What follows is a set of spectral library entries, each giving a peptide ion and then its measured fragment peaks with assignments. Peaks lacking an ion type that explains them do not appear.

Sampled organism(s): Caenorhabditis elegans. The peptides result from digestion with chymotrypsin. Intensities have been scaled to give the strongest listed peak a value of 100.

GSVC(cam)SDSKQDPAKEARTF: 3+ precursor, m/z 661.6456
169.097	3	internal PA
216.134	7	a(3)
220.075	3	internal C(cam)S-CO
226.119	13	b(3)-H2O
232.111	2	internal VC(cam)-CO
244.093	3	internal QD
244.129	3	b(3)
248.070	4	internal C(cam)S
260.106	2	internal VC(cam)
297.192	2	internal PAK
345.086	3	internal C(cam)SD-H2O
363.097	5	internal C(cam)SD
372.188	2	internal KQD
423.235	2	y(3)
450.129	4	internal C(cam)SDS
459.221	6	internal DSKQ
494.273	19	y(4)
623.316	22	y(5)
734.384	2	y(6)-NH3
751.410	26	y(6)
822.448	16	y(7)
861.400	5	y(15)-H2O++
901.490	3	y(8)-H2O
902.477	4	y(8)-NH3
919.500	100	y(8)
919.940	3	y(16)++
1016.518	2	y(9)-H2O
1034.527	16	y(9)
1064.431	10	b(10)
1144.575	2	y(10)-H2O
1145.561	4	y(10)-NH3
1162.586	15	y(10)
1290.682	6	y(11)
1360.697	2	y(12)-NH3
1377.715	19	y(12)
1475.724	2	y(13)-NH3
1492.741	10	y(13)
1561.763	3	y(14)-H2O
1579.772	27	y(14)
1722.788	10	y(15)-NH3
1739.805	41	y(15)
Confidence: 0.99